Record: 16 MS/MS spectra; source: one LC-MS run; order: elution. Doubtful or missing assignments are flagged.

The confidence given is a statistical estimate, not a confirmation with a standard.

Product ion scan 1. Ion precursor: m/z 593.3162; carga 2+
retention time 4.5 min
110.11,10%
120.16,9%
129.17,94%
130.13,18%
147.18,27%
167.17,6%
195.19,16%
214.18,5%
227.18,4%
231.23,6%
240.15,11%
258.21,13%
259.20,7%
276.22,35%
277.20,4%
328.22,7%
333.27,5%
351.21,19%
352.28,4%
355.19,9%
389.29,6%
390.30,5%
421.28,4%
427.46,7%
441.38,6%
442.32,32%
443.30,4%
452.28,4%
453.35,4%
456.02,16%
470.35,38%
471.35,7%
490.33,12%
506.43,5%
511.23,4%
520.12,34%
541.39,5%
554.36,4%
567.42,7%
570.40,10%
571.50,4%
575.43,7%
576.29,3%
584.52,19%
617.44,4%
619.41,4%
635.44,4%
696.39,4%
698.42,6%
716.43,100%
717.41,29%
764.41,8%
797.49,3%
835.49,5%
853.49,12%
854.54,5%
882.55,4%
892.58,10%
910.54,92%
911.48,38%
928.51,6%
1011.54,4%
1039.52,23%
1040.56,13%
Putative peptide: FKGHPETLEK (99%)
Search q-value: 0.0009; From protein: Myoglobin (MB, P02144); Organism: Homo sapiens
Fragment annotation: 110.11 is immonium H, 129.17 is y1-H2O, 147.18 is y1, 258.21 is b2-H2O or y2-H2O, 276.22 is y2 or b2, 333.27 is b3, 389.29 is y3, 427.46 is y7++, 442.32 is a4, 452.28 is b4-H2O, 453.35 is b4-NH3, 456.02 is y8++ or b8++, 470.35 is b4, 471.35 is b4 iso1, 490.33 is y4, 520.12 is y9++, 567.42 is b5, 584.52 is precursor-H2O++, 619.41 is y5, 696.39 is b6, 698.42 is y6-H2O, 716.43 is y6, 717.41 is y6 iso1, 797.49 is b7, 835.49 is y7-H2O, 853.49 is y7, 854.54 is y7 iso1, 882.55 is a8, 892.58 is b8-H2O or y8-H2O, 910.54 is y8, 911.48 is y8 iso1, 1011.54 is a9, 1039.52 is b9, 1040.56 is b9 iso1

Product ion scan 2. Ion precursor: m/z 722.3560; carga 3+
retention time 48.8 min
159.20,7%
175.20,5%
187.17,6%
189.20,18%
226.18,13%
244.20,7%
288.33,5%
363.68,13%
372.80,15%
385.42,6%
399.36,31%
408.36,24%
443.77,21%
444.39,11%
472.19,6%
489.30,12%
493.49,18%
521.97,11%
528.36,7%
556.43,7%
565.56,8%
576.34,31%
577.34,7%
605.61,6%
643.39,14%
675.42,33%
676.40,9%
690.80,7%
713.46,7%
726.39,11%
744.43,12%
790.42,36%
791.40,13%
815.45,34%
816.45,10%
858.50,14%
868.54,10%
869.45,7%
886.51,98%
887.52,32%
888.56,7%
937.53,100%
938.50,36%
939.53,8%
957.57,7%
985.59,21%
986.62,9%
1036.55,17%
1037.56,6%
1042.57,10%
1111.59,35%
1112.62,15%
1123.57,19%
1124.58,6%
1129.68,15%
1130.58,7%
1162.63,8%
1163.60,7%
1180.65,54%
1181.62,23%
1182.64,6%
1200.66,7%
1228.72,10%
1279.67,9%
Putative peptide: RGTGGVDTAAVGSVFDVSNADR(me) (60%); or RGTGGVDTAAVGSVFDVSNAD(me)R (30%)
These differ only in where the modification sits.
From protein: Creatine kinase M-type (CKM, P06732); Organism: Homo sapiens
Fragment annotation, assuming the first: 189.20 is y1, 372.80 is b8++, 408.36 is b9++, 443.77 is b10++, 472.19 is y4-NH3, 489.30 is y4, 493.49 is b11++, 521.97 is b12++, 528.36 is b6, 556.43 is b13-H2O++, 565.56 is b13++, 576.34 is y5, 577.34 is y5 iso1, 643.39 is b7, 675.42 is y6, 676.40 is y6 iso1, 726.39 is b8-H2O, 744.43 is b8, 790.42 is y7, 791.40 is y7 iso1, 815.45 is b9, 816.45 is b9 iso1, 858.50 is a10, 868.54 is b10-H2O, 886.51 is b10, 887.52 is b10 iso1, 937.53 is y8, 938.50 is y8 iso1, 985.59 is b11, 986.62 is b11 iso1, 1036.55 is y9, 1037.56 is y9 iso1, 1042.57 is b12, 1111.59 is b13-H2O, 1112.62 is b13-H2O iso1, 1123.57 is y10, 1124.58 is y10 iso1, 1129.68 is b13, 1130.58 is b13 iso1, 1162.63 is y11-H2O, 1180.65 is y11, 1181.62 is y11 iso1, 1228.72 is b14, 1279.67 is y12

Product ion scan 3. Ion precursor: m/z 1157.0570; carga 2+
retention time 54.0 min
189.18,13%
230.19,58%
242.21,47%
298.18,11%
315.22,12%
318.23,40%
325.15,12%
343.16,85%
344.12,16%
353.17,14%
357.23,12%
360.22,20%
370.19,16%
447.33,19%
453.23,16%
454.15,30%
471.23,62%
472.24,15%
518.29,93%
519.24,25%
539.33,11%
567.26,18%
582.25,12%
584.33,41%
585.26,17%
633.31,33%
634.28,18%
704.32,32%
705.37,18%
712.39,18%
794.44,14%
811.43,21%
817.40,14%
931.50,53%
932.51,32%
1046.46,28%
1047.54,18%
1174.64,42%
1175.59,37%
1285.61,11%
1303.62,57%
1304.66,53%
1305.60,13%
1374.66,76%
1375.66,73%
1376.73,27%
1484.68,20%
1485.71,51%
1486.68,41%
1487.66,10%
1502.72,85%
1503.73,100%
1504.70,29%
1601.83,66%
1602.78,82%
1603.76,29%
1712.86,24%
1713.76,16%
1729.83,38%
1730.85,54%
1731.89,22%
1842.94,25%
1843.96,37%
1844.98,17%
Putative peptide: NDLQLQVQAEQDNLADAEER(me) (80%); or NDLQLQVQAEQDNLADAEE(me)R (10%)
These differ only in where the modification sits.
From protein: Myosin-7 (MYH7, P12883); Organism: Homo sapiens
Fragment annotation, assuming the first: 189.18 is y1, 230.19 is b2, 315.22 is a3, 318.23 is y2, 325.15 is b3-H2O, 343.16 is b3, 447.33 is y3, 453.23 is b4-H2O, 454.15 is b4-NH3, 471.23 is b4, 472.24 is b4 iso1, 518.29 is y4, 519.24 is y4 iso1, 567.26 is b5-NH3, 584.33 is b5, 585.26 is b5 iso1, 633.31 is y5, 634.28 is y5 iso1, 704.32 is y6, 705.37 is y6 iso1, 712.39 is b6, 794.44 is b7-NH3, 811.43 is b7, 817.40 is y7, 931.50 is y8, 932.51 is y8 iso1, 1046.46 is y9, 1047.54 is y9 iso1, 1174.64 is y10, 1175.59 is y10 iso1, 1285.61 is y11-H2O, 1303.62 is y11, 1304.66 is y11 iso1, 1374.66 is y12, 1375.66 is y12 iso1, 1484.68 is y13-H2O, 1485.71 is y13-NH3, 1486.68 is y13-NH3 iso1, 1502.72 is y13, 1503.73 is y13 iso1, 1601.83 is y14, 1712.86 is y15-NH3, 1713.76 is y15-NH3 iso1, 1729.83 is y15, 1842.94 is y16

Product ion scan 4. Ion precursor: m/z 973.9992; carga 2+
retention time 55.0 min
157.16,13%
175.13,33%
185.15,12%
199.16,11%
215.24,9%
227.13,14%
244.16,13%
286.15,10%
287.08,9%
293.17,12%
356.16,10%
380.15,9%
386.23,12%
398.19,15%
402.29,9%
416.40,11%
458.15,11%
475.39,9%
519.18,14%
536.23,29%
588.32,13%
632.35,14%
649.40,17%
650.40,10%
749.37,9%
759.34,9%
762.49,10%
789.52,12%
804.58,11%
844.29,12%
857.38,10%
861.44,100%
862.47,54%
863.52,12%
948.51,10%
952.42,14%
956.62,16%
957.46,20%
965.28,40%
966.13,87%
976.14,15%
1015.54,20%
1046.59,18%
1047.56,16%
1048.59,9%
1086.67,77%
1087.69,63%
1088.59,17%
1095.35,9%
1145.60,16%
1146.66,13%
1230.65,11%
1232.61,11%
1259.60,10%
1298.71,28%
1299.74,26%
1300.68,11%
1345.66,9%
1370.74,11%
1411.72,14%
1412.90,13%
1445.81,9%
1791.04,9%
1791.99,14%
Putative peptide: RSYELPDGQVITIGNER (99%)
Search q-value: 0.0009; From protein: Beta-actin-like protein 2 (ACTBL2, Q562R1); Organism: Homo sapiens
Fragment annotation: 157.16 is y1-H2O, 175.13 is y1, 227.13 is b2-NH3, 244.16 is b2, 286.15 is y2-H2O, 458.15 is y4-NH3, 475.39 is y4, 519.18 is b4-NH3, 536.23 is b4, 588.32 is y5, 632.35 is b5-NH3, 649.40 is b5, 861.44 is b7, 862.47 is b7 iso1, 965.28 is precursor-H2O++, 1046.59 is b9, 1086.67 is y10, 1087.69 is y10 iso1, 1145.60 is b10, 1146.66 is b10 iso1, 1230.65 is a11, 1298.71 is y12, 1299.74 is y12 iso1, 1411.72 is y13, 1412.90 is y13 iso1, 1791.04 is y16

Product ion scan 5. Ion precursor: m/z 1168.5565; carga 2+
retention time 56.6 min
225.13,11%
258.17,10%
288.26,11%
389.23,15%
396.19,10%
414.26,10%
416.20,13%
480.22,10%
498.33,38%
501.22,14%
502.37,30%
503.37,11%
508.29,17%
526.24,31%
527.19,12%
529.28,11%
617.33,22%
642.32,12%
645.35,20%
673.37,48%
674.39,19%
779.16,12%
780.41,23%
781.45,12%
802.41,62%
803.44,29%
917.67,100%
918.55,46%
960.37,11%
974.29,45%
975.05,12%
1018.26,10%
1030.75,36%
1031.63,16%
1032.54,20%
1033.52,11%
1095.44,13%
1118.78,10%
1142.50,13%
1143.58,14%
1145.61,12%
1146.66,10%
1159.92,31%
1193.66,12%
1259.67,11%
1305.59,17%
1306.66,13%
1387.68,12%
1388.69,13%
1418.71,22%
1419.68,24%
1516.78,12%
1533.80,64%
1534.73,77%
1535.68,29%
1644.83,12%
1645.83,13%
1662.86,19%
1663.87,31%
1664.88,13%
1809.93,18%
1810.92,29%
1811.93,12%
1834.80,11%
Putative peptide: VAMSHFEPNEYIHYDLLEK as its M+1 isotope (55%); or VAMSHFEPN(deam)EYIHYDLLEK (20%)
A deamidated peptide is hard to tell from a heavier isotope of the unmodified one.
Fragment annotation, assuming the first: 258.17 is y2-H2O, 389.23 is b4 or y3, 498.33 is a5, 502.37 is y4, 503.37 is y4 iso1, 508.29 is b5-H2O, 526.24 is b5, 527.19 is b5 iso1, 617.33 is y5, 645.35 is a6, 673.37 is b6, 674.39 is b6 iso1, 780.41 is y6, 781.45 is y6 iso1, 802.41 is b7, 803.44 is b7 iso1, 917.67 is y7 or b15++, 974.29 is y15++ or b16++, 1030.75 is y8 or b17++, 1118.78 is y18++, 1142.50 is b10, 1159.92 is precursor-NH3++, 1193.66 is y9, 1305.59 is b11, 1306.66 is b11 iso1, 1418.71 is b12, 1419.68 is y11-NH3, 1516.78 is y12-NH3, 1533.80 is y12, 1644.83 is y13-H2O, 1662.86 is y13, 1809.93 is y14

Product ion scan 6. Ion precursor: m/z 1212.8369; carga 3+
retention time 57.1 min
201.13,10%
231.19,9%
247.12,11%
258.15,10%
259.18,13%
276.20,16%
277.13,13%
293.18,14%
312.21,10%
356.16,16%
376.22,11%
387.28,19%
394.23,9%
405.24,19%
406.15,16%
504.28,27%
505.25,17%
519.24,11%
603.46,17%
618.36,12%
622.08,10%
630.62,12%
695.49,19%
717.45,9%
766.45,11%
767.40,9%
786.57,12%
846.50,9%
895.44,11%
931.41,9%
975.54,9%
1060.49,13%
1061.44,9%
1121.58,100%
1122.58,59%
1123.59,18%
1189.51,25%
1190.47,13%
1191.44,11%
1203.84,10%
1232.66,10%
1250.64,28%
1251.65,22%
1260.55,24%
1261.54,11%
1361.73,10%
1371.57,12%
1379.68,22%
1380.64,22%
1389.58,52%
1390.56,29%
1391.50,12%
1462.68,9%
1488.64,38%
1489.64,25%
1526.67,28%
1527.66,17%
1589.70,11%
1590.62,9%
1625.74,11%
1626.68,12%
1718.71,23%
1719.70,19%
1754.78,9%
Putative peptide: EEEREEEEEAEVTEYEVM(ox)EEPEEYVVEEK as its M+1 isotope (85%)
From protein: Titin (TTN, Q8WZ42); Organism: Homo sapiens
Fragment annotation: 231.19 is a2, 258.15 is y2-H2O, 259.18 is b2, 276.20 is y2, 387.28 is y3-H2O, 405.24 is y3, 504.28 is y4, 603.46 is y5, 695.49 is b11++, 766.45 is y6, 895.44 is y7, 931.41 is b7, 1060.49 is b8, 1061.44 is b8 iso1, 1121.58 is y9, 1122.58 is y9 iso1, 1189.51 is b9, 1190.47 is b9 iso1, 1232.66 is y10-H2O, 1250.64 is y10, 1251.65 is y10 iso1, 1260.55 is b10, 1261.54 is b10 iso1, 1379.68 is y11, 1380.64 is y11 iso1, 1389.58 is b11, 1390.56 is b11 iso1, 1488.64 is b12, 1489.64 is b12 iso1, 1526.67 is y12, 1527.66 is y12 iso1, 1589.70 is b13, 1590.62 is b13 iso1, 1625.74 is y13, 1626.68 is y13 iso1, 1718.71 is b14, 1719.70 is b14 iso1, 1754.78 is y14

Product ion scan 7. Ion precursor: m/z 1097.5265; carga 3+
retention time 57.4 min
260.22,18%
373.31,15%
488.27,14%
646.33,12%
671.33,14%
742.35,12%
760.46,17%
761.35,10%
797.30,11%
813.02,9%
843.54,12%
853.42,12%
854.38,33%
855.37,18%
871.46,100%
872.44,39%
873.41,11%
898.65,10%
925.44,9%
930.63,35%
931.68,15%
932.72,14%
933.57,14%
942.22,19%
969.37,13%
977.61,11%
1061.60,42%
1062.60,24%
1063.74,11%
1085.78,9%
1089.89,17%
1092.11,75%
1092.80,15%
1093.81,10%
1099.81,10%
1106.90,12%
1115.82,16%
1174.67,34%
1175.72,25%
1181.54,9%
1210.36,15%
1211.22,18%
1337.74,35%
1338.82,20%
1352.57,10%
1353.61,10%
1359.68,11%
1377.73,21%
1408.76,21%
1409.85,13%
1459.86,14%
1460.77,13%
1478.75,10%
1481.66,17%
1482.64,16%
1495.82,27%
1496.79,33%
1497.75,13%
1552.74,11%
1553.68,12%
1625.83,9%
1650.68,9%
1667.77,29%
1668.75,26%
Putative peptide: QREEQAEPDGTEEAD(-h2o)KSAYLMGLNSADLLK (35%); or QREEQAEPD(-h2o)GTEEADKSAYLMGLNSADLLK (20%); or QREEQAEPDGTEE(-h2o)ADKSAYLMGLNSADLLK (10%); or QREEQAEPDGT(-h2o)EEADKSAYLMGLNSADLLK (10%)
These differ only in where the modification sits.
Fragment annotation, assuming the first: 260.22 is y2, 373.31 is y3, 488.27 is y4, 646.33 is y6, 671.33 is b5, 742.35 is b6, 760.46 is y7, 761.35 is y7 iso1, 853.42 is b7-H2O, 854.38 is b7-NH3, 855.37 is b7-NH3 iso1, 871.46 is b7, 872.44 is b7 iso1, 898.65 is b16++, 930.63 is y9, 931.68 is y9 iso1, 942.22 is b17++, 977.61 is b18++, 1061.60 is y10, 1062.60 is y10 iso1, 1115.82 is b20++, 1174.67 is y11, 1175.72 is y11 iso1, 1337.74 is y12, 1338.82 is y12 iso1, 1352.57 is b12-H2O, 1408.76 is y13, 1409.85 is y13 iso1, 1459.86 is b27++, 1478.75 is y14-NH3, 1481.66 is b13-H2O, 1495.82 is y14, 1552.74 is b14-H2O, 1553.68 is b14-NH3, 1650.68 is b15-NH3, 1667.77 is b15, 1668.75 is b15 iso1

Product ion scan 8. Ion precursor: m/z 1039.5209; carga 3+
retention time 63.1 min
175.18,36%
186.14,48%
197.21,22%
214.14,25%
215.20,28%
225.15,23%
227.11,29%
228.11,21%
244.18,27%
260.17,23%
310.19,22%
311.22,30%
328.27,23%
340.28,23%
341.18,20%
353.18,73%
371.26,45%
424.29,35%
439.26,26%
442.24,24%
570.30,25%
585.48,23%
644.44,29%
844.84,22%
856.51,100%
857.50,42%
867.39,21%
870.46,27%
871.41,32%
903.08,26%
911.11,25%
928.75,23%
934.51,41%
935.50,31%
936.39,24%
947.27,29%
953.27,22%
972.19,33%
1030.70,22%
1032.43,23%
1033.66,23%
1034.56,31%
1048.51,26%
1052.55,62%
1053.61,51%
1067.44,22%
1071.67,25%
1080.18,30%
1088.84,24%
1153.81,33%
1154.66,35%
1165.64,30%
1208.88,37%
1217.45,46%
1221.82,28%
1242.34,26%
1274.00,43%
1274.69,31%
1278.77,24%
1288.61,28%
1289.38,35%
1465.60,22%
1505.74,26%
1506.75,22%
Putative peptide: ELQAQLQEQQVQVEMDM(ox)SKPDLTAALR as its M+1 isotope (50%); or ELQAQLQEQ(deam)QVQVEM(ox)DMSKPDLTAALR (10%); or ELQAQLQEQ(deam)QVQVEMDM(ox)SKPDLTAALR (10%); or ELQAQLQEQQ(deam)VQVEMDM(ox)SKPDLTAALR (5%)
Fragment annotation, assuming the first: 175.18 is y1, 215.20 is a2, 225.15 is b2-H2O, 353.18 is b3-H2O, 371.26 is b3, 424.29 is b4-H2O, 442.24 is b4, 570.30 is b5, 644.44 is y6, 856.51 is y8, 857.50 is y8 iso1, 911.11 is y16++, 1071.67 is y10, 1088.84 is y19++, 1217.45 is y21++, 1274.00 is y22++, 1278.77 is b11-NH3

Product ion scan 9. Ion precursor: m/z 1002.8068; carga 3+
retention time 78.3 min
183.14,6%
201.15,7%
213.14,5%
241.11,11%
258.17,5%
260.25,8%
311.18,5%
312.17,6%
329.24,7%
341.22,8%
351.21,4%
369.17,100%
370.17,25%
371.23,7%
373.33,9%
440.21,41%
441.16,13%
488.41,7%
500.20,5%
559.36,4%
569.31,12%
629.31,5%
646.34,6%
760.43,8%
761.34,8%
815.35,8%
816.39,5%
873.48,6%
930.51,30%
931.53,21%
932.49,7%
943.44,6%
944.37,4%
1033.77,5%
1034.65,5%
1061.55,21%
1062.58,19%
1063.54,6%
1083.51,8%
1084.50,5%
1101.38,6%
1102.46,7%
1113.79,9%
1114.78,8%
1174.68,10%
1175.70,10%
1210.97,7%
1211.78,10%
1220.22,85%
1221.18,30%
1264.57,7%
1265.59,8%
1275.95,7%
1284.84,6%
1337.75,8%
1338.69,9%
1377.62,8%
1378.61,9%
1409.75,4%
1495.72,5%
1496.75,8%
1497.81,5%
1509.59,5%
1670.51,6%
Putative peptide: EEQAEPD(-h2o)GTEEADKSAYLMGLNSADLLK (50%); or EEQAE(-h2o)PDGTEEADKSAYLMGLNSADLLK (10%); or EEQAEPDGT(-h2o)EEADKSAYLMGLNSADLLK (10%); or EEQAEPDGTEEAD(-h2o)KSAYLMGLNSADLLK (10%)
These differ only in where the modification sits.
Fragment annotation, assuming the first: 241.11 is b2-H2O, 260.25 is y2, 369.17 is b3-H2O, 373.33 is y3, 440.21 is b4-H2O, 488.41 is y4, 559.36 is y5, 569.31 is b5-H2O, 629.31 is y6-NH3, 646.34 is y6, 760.43 is y7, 873.48 is y8, 930.51 is y9, 931.53 is y9 iso1, 1061.55 is y10, 1113.79 is y21++, 1174.68 is y11, 1337.75 is y12, 1495.72 is y14

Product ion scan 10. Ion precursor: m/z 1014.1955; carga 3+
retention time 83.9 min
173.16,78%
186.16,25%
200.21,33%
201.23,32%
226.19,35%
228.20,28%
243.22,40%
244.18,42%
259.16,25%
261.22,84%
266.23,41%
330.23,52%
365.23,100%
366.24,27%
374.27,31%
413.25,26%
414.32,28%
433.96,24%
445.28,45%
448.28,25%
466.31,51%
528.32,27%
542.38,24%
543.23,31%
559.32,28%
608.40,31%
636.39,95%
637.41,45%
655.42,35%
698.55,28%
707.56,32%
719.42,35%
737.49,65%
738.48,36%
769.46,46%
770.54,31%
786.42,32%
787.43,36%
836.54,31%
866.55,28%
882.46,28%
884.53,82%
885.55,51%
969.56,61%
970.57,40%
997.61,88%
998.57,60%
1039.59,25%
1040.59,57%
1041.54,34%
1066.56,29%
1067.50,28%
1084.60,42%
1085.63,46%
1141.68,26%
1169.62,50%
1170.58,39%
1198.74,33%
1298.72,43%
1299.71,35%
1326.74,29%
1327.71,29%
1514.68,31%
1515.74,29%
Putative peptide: not identified

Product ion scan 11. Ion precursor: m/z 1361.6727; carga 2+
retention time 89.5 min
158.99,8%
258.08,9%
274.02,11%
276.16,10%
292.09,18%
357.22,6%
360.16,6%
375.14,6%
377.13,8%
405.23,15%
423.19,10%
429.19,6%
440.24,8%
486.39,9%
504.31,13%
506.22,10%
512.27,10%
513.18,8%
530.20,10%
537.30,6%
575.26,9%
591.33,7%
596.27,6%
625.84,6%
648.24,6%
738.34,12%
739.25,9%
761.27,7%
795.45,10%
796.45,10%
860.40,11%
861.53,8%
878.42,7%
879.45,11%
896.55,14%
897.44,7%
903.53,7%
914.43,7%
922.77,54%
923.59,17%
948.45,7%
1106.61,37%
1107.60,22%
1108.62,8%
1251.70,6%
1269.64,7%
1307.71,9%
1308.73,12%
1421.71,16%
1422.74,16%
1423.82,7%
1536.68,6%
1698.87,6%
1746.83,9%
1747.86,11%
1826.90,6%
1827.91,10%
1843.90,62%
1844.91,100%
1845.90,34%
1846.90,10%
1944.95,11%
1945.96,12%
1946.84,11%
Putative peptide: GSM(ox)LVSWTPPLDNGGSPITGYWLEK as its M+1 isotope (95%)
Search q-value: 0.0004; From protein: Titin (TTN, Q8WZ42); Organism: Homo sapiens
Fragment annotation: 158.99 is immonium W, 258.08 is y2-H2O, 274.02 is b3-H2O, 276.16 is y2, 292.09 is b3, 377.13 is a4, 405.23 is b4, 486.39 is b5-H2O, 504.31 is b5, 575.26 is y4, 591.33 is b6, 738.34 is y5, 795.45 is y6, 860.40 is b8-H2O, 879.45 is y7-NH3, 896.55 is y7, 897.44 is y7 iso1, 922.77 is y17++, 1106.61 is y9, 1107.60 is y9 iso1, 1307.71 is y12, 1421.71 is y13, 1422.74 is y13 iso1, 1536.68 is y14, 1746.83 is y16, 1747.86 is y16 iso1, 1826.90 is y17-NH3, 1843.90 is y17, 1944.95 is y18, 1945.96 is y18 iso1

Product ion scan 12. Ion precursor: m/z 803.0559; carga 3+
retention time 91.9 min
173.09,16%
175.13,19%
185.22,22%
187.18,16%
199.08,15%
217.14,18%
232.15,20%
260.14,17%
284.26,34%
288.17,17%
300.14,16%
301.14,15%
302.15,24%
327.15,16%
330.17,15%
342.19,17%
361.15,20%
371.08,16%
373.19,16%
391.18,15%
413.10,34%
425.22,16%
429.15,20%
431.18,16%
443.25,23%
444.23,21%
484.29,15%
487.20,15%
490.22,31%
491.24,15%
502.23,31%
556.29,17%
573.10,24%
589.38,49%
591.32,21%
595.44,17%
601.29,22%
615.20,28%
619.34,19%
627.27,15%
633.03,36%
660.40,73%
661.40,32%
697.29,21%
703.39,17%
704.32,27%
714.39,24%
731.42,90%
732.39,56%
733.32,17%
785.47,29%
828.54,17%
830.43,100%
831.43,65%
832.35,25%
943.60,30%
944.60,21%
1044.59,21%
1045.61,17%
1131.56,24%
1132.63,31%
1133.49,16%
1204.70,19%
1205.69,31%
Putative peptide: not identified

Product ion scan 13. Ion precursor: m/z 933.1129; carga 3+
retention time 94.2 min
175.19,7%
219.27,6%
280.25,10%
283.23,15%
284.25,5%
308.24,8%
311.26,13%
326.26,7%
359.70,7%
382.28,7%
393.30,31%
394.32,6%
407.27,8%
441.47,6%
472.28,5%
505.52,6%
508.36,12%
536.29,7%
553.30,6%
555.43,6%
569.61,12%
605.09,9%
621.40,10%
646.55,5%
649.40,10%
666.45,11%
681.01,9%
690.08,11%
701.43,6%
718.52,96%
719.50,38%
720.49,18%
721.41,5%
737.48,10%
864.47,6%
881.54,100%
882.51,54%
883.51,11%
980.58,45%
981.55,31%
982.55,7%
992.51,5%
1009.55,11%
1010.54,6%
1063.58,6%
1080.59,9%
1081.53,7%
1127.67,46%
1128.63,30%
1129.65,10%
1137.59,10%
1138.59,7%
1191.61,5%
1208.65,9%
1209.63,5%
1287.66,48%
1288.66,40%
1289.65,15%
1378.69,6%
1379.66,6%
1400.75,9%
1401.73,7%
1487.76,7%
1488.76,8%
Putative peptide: YFAGN(deam)LASGGAAGATSLC(cam)FVYPLDFAR (50%); or YFAGNLASGGAAGATSLC(cam)FVYPLDFAR as its M+1 isotope (20%)
Fragment annotation, assuming the first: 175.19 is y1, 283.23 is a2, 311.26 is b2, 359.70 is y6++, 382.28 is b3, 393.30 is y3, 394.32 is y3 iso1, 441.47 is y7++, 508.36 is y4, 536.29 is b5-H2O, 569.61 is b13++, 621.40 is y5, 649.40 is b6-H2O, 718.52 is y6, 719.50 is y6 iso1, 881.54 is y7, 980.58 is y8, 981.55 is y8 iso1, 992.51 is b11-H2O, 1010.54 is b11, 1063.58 is b12-H2O, 1127.67 is y9, 1128.63 is y9 iso1, 1191.61 is b14-H2O, 1208.65 is y24++, 1209.63 is b14, 1287.66 is y10, 1288.66 is y10 iso1, 1400.75 is y11, 1401.73 is y11 iso1, 1487.76 is y12, 1488.76 is y12 iso1

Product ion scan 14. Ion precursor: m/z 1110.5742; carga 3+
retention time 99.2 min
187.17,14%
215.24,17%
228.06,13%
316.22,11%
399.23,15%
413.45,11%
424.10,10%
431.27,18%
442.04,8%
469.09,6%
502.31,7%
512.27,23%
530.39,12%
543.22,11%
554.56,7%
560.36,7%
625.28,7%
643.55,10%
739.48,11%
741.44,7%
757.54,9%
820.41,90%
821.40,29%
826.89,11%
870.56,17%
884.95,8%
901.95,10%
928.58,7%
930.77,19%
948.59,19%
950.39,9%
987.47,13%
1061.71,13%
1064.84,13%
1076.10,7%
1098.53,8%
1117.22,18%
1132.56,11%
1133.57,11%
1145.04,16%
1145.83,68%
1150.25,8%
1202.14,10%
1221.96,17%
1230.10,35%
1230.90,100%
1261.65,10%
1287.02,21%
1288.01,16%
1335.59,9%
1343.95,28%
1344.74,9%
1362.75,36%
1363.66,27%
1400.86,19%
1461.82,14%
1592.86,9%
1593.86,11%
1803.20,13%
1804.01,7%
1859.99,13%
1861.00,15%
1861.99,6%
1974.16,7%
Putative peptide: unidentified

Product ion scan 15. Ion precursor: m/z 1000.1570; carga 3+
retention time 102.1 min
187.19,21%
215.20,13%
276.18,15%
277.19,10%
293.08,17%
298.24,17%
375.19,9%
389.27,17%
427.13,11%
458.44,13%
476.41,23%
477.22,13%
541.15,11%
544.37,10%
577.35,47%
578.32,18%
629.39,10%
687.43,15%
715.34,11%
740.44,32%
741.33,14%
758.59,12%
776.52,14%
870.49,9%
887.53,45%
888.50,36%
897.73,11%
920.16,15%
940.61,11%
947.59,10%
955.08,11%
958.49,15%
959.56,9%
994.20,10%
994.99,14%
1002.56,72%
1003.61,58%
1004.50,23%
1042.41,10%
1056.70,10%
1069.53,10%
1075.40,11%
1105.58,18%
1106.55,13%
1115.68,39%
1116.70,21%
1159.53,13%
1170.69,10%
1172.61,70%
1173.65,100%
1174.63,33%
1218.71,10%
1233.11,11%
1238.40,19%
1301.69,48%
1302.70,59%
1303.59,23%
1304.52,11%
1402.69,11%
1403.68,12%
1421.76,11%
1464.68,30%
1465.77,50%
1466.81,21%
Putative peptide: TLSSSTQASIEIDSLYEGIDFYTSITR as its M+1 isotope (85%)
From protein: Heat shock cognate 71 kDa protein (HSPA8, P11142); Organism: Homo sapiens
Fragment annotation: 187.19 is a2, 215.20 is b2, 276.18 is y2, 389.27 is y3 or b4, 476.41 is y4, 577.35 is y5 or b6, 687.43 is b7-H2O, 740.44 is y6, 741.33 is y6 iso1, 758.59 is b15-H2O++, 776.52 is b8, 870.49 is y7-NH3, 887.53 is y7, 958.49 is b10-H2O, 994.20 is precursor-H2O+++, 1002.56 is y8, 1003.61 is y8 iso1, 1105.58 is b11, 1106.55 is b11 iso1, 1115.68 is y9, 1116.70 is y9 iso1, 1172.61 is y10, 1218.71 is b12, 1301.69 is y11, 1402.69 is b14-H2O, 1464.68 is y12

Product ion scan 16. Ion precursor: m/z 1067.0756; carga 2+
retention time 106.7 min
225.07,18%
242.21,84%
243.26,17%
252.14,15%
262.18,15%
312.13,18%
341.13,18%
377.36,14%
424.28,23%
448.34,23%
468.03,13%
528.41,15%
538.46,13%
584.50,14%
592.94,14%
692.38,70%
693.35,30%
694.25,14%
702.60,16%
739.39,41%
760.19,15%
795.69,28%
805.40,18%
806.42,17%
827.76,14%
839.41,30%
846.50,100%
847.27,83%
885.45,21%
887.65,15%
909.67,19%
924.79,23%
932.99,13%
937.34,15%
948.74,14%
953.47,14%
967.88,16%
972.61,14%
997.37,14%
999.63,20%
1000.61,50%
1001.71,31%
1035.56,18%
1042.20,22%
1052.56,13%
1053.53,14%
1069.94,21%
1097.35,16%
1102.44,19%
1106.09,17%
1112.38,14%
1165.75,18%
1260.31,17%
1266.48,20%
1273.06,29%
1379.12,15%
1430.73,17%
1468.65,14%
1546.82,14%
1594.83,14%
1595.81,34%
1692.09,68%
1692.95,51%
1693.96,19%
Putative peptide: unassigned

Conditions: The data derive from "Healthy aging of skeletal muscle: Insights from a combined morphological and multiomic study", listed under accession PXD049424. Sample organism: Homo sapiens. Cryosections lysed in SDS buffer with sonication, reduced (TCEP), alkylated (IAA), S-Trap trypsin digestion; nano-LC C18 120 min gradient, DIA acquisition on Orbitrap with iRT standards; MaxQuant library-based LFQ. Sample details: material: skeletal muscle biopsy; clinical group: healthy (no neuromuscular disorder); extract: whole tissue protein lysate, tryptic digest. Cleaved with trypsin. Measured on Orbitrap Fusion Lumos (HCD). Fragment masses are of low resolution, good to about 0.5 m/z.